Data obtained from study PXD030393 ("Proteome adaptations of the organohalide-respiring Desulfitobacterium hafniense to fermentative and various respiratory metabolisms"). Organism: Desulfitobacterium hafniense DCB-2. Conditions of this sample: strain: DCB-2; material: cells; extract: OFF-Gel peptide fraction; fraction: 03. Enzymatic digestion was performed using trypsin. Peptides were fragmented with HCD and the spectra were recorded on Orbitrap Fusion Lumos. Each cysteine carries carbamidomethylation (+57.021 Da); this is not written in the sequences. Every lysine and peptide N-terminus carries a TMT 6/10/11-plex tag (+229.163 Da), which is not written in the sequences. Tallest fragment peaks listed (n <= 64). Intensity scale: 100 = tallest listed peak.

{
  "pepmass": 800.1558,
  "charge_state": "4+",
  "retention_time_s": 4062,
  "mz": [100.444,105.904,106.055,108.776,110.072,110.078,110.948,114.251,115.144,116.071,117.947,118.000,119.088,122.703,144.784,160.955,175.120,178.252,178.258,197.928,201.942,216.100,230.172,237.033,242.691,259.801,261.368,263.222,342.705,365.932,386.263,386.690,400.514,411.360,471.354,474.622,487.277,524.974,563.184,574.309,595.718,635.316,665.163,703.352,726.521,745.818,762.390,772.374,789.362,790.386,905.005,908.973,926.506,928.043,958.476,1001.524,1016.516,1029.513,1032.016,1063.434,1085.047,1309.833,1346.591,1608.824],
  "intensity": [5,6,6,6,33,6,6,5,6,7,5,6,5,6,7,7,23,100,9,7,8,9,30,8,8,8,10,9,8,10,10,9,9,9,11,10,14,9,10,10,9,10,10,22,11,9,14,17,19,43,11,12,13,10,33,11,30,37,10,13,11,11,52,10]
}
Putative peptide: EQSESPAAHSQLKPSVNCPLCEDR (0.99)
Theoretical neutral mass: 3196.5647 Da
Precursor mass error: +9.2 ppm
Cleavages seen: 12 of 23
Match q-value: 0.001
From protein: IstB domain protein ATP-binding protein (Dhaf_2785, B8FX90)
Location: 21-44
Precursor neutral mass: 3196.594 Da
Ion assignments:
y11	1346.591
b5	790.386
b8	1029.513
Imm-H	110.072
b7	958.476
tag ion	230.172
y15 2+	1016.516
y1	175.120
b4	703.352
y6	789.362
b5-H2O	772.374
a5	762.390
b2	487.277
b13 2+	926.506
y8	1063.434
y13 2+	908.973
int LK	471.354
a8	1001.524
y16 2+	1085.047
b3	574.309
int QS	216.100